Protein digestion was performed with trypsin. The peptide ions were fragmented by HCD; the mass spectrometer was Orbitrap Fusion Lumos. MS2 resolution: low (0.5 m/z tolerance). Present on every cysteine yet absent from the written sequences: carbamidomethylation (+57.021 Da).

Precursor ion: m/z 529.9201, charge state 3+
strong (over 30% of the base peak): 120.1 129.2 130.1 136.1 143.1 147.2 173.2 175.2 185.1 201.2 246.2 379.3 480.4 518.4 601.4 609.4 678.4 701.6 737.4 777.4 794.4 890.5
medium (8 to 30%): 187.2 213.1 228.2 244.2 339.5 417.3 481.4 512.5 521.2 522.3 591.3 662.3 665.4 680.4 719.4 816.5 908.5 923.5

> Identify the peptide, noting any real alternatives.
KFELM(+15.99)EGGAETGFR (very strong, 99%)

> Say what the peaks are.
[(120.1, "F immonium"), (175.2, "y1"), (379.3, "y3"), (417.3, "b7-H2O(2+)"), (480.4, "y4"), (481.4, "y4 iso1"), (518.4, "b4"), (591.3, "y5-H2O"), (609.4, "y5"), (662.3, "y6-H2O"), (665.4, "b5"), (680.4, "y6"), (719.4, "y7-H2O"), (737.4, "y7"), (777.4, "b6-NH3 or y8-NH3"), (794.4, "y8 or b6"), (908.5, "b8"), (923.5, "y9")]

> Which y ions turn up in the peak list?
y1, y3, y4, y5, y6, y7 and y9.

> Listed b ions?
b4, b5 and b8.